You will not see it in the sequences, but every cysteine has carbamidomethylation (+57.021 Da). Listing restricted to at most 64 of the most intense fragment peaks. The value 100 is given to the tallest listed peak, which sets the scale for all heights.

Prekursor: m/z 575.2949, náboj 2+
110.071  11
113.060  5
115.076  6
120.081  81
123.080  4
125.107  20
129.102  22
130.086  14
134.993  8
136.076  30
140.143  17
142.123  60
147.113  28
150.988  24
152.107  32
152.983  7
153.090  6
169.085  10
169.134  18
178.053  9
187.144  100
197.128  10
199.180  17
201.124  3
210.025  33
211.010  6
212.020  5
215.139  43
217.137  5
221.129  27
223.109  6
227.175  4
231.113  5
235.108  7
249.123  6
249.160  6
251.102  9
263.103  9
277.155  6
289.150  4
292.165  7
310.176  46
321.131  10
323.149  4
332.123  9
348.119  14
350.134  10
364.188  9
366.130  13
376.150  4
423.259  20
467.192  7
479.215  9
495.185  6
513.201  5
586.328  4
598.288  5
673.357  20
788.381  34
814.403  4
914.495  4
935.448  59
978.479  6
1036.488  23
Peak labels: y1 +K (147.113), y2 +Y (310.176), y3 +L (423.259), y4 +Y (586.328), y5 +S (673.357), y6 +D (788.381), y7 +F (935.448), y8 +T (1036.488), b2 +LT (215.139), y1-H2O (129.102), y1-NH3 (130.086), y2-H2O (292.165), b2-H2O (197.128), a2 (187.144), internal TF-CO (221.129), internal SY-CO (223.109), internal TF-H2O (231.113), internal FD-CO (235.108), internal TF (249.123), internal YL-CO (249.160), internal SY (251.102), internal FD (263.103), internal YL (277.155), internal FDS-H2O (332.123), internal DSY-H2O (348.119), internal FDS (350.134), internal SYL (364.188), internal DSY (366.130), internal DSYL (479.215), internal FDSY (513.201), imm. F (120.081), imm. Y (136.076)
Candidates, best first:
#1 LTFDSYLYK [0.99]
Mods: none
Calculated mass: 1148.5754 Da
Mass error: -0.1 ppm
Cleavages seen: 8 of 8
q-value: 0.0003
Organism: Synechococcus elongatus
Neutral mass: 1148.575 Da
Residues the ladder does not order: none

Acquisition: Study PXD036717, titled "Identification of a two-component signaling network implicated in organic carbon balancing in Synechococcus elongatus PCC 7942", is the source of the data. The sample was sourced from Synechococcus elongatus PCC 7942 = FACHB-805. Experimental condition: strain: PCC 7942; material: cells; genotype: sucrose export strain (CscB-SPS); extract: streptavidin-enriched biotinylated proteins; comparison: RpaA-APEX2 bait versus parent strain without fusion. Protease for the digest: trypsin. Instrument of acquisition: Q Exactive. Multiply charged fragments may be listed at their singly charged m/z, since the data were charge-deconvoluted.